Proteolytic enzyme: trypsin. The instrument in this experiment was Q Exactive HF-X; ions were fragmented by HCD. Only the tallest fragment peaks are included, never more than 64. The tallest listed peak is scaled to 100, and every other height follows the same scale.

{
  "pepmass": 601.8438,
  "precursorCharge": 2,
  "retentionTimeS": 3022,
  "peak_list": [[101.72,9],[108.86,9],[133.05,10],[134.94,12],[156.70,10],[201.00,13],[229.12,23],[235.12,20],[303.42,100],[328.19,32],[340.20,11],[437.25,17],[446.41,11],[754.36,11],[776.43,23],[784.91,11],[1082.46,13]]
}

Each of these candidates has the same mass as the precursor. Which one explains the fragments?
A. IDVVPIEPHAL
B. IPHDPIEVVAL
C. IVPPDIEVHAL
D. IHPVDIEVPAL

Answer: A

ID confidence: very strong, 99%
Annotated peaks:
b3: 328.19
y7: 776.43
b2: 229.12
y4: 437.25
y3: 340.20